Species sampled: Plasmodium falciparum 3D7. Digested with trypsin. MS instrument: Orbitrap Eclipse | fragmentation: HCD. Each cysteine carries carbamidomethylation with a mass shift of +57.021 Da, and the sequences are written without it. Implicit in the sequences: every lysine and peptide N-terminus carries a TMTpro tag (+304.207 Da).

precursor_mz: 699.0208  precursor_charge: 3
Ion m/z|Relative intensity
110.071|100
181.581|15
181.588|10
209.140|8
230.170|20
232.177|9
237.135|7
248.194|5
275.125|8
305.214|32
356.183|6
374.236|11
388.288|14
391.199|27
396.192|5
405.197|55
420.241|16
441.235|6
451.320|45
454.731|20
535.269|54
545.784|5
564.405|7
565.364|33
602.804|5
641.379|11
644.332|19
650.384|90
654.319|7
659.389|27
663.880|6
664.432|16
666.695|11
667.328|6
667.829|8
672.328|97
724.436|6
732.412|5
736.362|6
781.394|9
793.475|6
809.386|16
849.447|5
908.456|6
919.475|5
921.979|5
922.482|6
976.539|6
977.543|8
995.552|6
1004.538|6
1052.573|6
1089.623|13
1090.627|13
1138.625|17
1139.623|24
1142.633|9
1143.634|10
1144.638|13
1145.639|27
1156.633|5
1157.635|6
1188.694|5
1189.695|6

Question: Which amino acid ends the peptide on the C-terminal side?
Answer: It is lysine (K).

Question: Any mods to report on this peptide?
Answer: Yes, the peptide bears phosphorylation on S7.

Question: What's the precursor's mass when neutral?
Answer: The calculation (m/z − 1.00728) × 3 returns 2094.041 Da.

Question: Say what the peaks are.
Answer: H immonium = 110.07 | internal HV-CO = 209.14 | internal HV = 237.14 | internal HH = 275.13 | tag ion = 305.21 | b4-H2O 2+ = 396.19 | b4 2+ = 405.20 | b1 = 420.24 | y1 = 451.32 | b5 2+ = 454.73 | b2 = 535.27 | b7-H3PO4 2+ = 545.78 | y2 = 565.36 | b8-H3PO4 2+ = 602.80 | a3 = 644.33 | b3-H2O = 654.32 | y3 = 664.43 | b9-H3PO4 2+ = 667.33 | b9-H3PO4 2+ M+1 = 667.83 | b3 = 672.33 | a4 = 781.39 | y4 = 793.48 | b4 = 809.39 | b5 = 908.46 | y6-H3PO4 = 976.54 | y7-H3PO4 = 1089.62 | y7-H3PO4 M+1 = 1090.63 | y8-H3PO4 = 1188.69 | y8-H3PO4 M+1 = 1189.70

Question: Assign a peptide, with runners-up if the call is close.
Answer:
#1 DDHHVIS(ph)NEVNK 99%